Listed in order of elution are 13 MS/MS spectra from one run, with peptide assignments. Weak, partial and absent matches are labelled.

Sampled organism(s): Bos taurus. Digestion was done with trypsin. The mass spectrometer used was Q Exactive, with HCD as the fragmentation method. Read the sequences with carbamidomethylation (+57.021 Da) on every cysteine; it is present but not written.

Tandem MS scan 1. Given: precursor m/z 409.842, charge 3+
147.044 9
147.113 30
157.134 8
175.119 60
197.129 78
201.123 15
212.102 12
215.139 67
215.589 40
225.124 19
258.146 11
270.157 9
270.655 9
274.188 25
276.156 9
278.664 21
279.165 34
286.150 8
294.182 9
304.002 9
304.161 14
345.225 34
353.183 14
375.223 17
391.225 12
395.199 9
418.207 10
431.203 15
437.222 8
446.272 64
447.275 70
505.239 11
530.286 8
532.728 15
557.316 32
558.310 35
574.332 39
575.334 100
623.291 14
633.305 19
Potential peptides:
#1 YCDHESAAFK (prob. 90%)
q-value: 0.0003
Peak identities:
- 147.11: y1
- 294.18: y2
- 395.20: y7²⁺
- 532.73: y9²⁺

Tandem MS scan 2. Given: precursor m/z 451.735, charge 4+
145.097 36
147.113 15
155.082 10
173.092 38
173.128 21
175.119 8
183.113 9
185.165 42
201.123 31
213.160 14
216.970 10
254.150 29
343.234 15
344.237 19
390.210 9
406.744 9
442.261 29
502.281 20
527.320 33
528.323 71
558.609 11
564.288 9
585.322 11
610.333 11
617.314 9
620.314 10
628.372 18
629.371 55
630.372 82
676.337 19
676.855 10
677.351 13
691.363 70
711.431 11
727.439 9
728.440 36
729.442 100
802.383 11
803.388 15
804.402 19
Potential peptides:
#1 LNSHINALHQGTQTNR (prob. 90%)
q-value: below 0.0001
Peak identities:
- 175.12: y1
- 390.21: y3
- 564.29: y15³⁺
- 620.31: y11²⁺
- 676.34: y6
- 676.86: y12²⁺
- 677.35: y12²⁺ M+1
- 804.40: y7

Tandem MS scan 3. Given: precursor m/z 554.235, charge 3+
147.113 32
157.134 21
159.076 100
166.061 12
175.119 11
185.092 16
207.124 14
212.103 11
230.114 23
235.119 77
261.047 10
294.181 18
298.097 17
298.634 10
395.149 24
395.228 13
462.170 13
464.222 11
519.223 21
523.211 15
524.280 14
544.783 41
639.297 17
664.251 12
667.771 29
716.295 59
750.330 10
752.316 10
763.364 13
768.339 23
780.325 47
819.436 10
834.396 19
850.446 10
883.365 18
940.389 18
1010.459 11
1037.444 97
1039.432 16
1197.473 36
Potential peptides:
#1 TGAPHCPGDEDETFK (prob. 99%)
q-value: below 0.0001
Peak identities:
- 147.11: y1
- 159.08: b2
- 207.12: int PH-CO
- 212.10: b3-H2O
- 230.11: b3
- 235.12: int PH
- 294.18: y2
- 298.10: int HC
- 395.15: int PHC
- 395.23: y3
- 464.22: b5
- 519.22: y9²⁺
- 639.30: y5
- 664.25: int PHCPGD
- 667.77: y11²⁺
- 716.30: y12²⁺
- 750.33: y6-H2O
- 768.34: y6
- 780.33: y14²⁺
- 883.37: y7
- 940.39: y8
- 1037.44: y9
- 1197.47: y10

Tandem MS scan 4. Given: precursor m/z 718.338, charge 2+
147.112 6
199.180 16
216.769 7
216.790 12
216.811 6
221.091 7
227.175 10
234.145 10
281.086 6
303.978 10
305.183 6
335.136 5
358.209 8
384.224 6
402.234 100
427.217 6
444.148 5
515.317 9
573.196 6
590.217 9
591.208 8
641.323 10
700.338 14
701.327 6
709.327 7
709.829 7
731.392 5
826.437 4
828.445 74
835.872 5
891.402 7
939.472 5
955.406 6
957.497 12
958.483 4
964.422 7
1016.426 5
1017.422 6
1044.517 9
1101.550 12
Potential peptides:
#1 YGNGSEPSEIPASK (prob. 99%)
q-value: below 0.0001
Peak identities:
- 147.11: y1
- 221.09: b2
- 234.15: y2
- 305.18: y3
- 335.14: b3
- 384.22: y4-H2O
- 402.23: y4
- 427.22: int PSEI
- 515.32: y5
- 590.22: b6-H2O
- 591.21: b6-NH3
- 709.33: p-H2O²⁺
- 709.83: p-NH3²⁺
- 731.39: y7
- 828.45: y8
- 939.47: y9-H2O
- 957.50: y9
- 1016.43: b10-H2O
- 1017.42: b10-NH3
- 1044.52: y10
- 1101.55: y11

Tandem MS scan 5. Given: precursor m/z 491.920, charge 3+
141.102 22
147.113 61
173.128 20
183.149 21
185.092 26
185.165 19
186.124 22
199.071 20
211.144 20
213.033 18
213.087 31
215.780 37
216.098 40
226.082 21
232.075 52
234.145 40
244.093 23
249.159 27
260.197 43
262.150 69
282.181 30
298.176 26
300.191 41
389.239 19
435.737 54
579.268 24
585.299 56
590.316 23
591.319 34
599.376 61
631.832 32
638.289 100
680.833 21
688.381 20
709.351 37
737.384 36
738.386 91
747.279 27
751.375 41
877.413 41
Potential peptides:
#1 LVNTSGFNM(ox)SFLK (prob. 70%)
Peak identities:
- 147.11: y1
- 185.17: a2
- 260.20: y2
- 680.83: y12²⁺

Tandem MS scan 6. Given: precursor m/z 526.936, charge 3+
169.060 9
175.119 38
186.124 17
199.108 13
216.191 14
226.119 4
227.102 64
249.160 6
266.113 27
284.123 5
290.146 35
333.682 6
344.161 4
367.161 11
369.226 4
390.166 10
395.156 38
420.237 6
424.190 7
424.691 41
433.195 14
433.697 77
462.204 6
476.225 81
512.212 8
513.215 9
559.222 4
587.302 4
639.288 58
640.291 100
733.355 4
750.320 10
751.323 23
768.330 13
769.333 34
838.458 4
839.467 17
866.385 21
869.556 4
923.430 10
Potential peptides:
#1 LYEHIAADDRFTK (prob. 90%)
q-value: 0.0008
Peak identities:
- 249.16: a2
- 333.68: y5²⁺
- 587.30: y10²⁺
- 733.36: y12²⁺
Further peaks fit a co-eluting peptide: EGPEYWDR [z=2] - y1 175.12, b3 284.12, y2 290.15, y3 476.23, y4 639.29, y5 768.33

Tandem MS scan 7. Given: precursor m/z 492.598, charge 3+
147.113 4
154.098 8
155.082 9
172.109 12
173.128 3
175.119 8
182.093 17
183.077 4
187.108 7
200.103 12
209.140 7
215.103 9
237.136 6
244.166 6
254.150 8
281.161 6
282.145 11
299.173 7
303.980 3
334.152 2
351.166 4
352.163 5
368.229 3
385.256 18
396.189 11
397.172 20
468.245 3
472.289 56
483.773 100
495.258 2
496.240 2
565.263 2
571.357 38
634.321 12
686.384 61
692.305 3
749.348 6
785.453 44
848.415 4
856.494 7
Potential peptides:
#1 GPSVKGEYDVTVPK (prob. 60%)
Peak identities:
- 147.11: y1
- 155.08: b2
- 244.17: y2
- 495.26: y9-H2O²⁺

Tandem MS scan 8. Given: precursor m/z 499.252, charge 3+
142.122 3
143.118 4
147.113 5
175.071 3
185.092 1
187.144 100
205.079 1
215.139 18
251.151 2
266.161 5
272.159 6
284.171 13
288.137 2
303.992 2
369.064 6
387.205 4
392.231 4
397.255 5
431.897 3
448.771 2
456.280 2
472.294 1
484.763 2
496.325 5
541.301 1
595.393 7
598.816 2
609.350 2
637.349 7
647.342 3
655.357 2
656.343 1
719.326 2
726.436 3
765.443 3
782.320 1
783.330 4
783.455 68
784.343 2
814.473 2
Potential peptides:
#1 DSPDIHQDLNTLK (prob. 90%)
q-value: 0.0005
Peak identities:
- 147.11: y1
- 175.07: a2
- 431.90: y11³⁺
- 484.76: y8²⁺
- 541.30: y9²⁺
- 598.82: y10²⁺
- 647.34: y11²⁺

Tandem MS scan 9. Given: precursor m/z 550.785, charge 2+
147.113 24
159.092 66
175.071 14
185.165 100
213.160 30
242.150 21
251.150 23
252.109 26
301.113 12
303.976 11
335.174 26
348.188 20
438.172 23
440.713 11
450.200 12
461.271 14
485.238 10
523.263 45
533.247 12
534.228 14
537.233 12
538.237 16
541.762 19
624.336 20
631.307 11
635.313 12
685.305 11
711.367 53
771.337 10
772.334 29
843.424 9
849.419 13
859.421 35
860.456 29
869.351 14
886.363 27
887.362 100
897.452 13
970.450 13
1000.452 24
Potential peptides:
#1 IQEVFSSYK (prob. 90%)
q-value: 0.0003
Peak identities:
- 147.11: y1
- 242.15: b2
- 485.24: y8-H2O²⁺
- 631.31: y5
- 859.42: y7
- 970.45: y8-NH3

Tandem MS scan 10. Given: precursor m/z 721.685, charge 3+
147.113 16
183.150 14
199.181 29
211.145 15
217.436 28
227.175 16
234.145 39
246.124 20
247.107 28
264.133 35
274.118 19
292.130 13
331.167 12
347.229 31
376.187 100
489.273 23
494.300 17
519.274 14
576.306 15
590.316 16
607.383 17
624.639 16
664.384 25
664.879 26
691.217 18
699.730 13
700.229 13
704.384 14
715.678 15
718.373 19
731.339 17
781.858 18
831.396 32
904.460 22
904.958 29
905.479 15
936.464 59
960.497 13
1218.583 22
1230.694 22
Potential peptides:
#1 QYPLVTPNEERNVM(ox)EEAK (prob. 90%)
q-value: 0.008
Peak identities:
- 147.11: y1
- 264.13: a2
- 274.12: b2-H2O
- 292.13: b2
- 715.68: p-H2O³⁺
- 731.34: y12²⁺
- 781.86: y13²⁺
- 831.40: y14²⁺
- 904.46: y16-CH4SO²⁺
- 904.96: y16-CH4SO²⁺ M+1
- 936.46: y16²⁺

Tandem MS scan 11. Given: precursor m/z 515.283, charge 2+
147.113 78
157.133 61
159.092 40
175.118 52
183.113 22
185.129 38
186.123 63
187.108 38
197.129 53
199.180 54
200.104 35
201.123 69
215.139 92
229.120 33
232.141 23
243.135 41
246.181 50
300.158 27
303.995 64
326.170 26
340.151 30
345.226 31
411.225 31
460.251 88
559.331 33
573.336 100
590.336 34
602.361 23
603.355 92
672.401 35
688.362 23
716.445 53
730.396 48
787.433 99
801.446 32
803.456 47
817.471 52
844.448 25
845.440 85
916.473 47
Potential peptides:
#1 EIDVIDVAR (prob. 98%)
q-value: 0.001
Peak identities:
- 175.12: y1
- 215.14: a2
- 243.14: b2
- 340.15: b3-H2O
- 345.23: y3
- 460.25: y4
- 573.34: y5
- 672.40: y6
- 787.43: y7

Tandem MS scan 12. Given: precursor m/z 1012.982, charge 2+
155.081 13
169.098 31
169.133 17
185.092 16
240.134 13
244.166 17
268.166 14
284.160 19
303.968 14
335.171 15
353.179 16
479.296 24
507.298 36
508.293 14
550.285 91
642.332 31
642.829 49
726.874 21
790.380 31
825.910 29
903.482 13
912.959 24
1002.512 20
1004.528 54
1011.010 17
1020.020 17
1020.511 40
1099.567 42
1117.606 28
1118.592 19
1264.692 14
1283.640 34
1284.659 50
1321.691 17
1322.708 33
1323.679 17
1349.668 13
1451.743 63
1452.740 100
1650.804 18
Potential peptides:
#1 ATDSPECFLTIQDELASK (prob. 90%)
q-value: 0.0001
Peak identities:
- 155.08: b2-H2O
- 790.38: y7
- 825.91: y14²⁺
- 903.48: y8
- 1004.53: y9
- 1117.61: y10
- 1264.69: y11
- 1650.80: y14

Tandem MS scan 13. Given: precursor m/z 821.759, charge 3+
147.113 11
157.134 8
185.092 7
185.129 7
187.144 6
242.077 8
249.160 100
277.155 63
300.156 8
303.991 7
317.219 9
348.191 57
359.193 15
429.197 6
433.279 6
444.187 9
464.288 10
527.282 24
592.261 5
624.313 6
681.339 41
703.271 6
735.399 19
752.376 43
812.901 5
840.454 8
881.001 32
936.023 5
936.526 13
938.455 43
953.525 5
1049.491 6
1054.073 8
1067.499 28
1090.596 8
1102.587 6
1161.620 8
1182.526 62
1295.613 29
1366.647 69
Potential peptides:
#1 GSDPSMQPYILLAHIDVVPAPDK (prob. 90%)
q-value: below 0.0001
Peak identities:
- 147.11: y1
- 242.08: b3-H2O
- 359.19: y3
- 527.28: y5
- 703.27: b7
- 735.40: y20³⁺
- 840.45: y8
- 881.00: y16²⁺
- 936.02: y17-H2O²⁺
- 936.53: y17-NH3²⁺
- 953.53: y9
- 1054.07: y19²⁺
- 1090.60: y10
- 1102.59: y20²⁺
- 1161.62: y11
Further peaks fit a co-eluting peptide: YIALDEWAGCFGIK [z=2] - b2 277.16, y3 317.22, b3 348.19, y4 464.29, y5 624.31, y6 681.34, y7 752.38, y8 938.46, y9 1067.50, y10 1182.53, y11 1295.61, y12 1366.65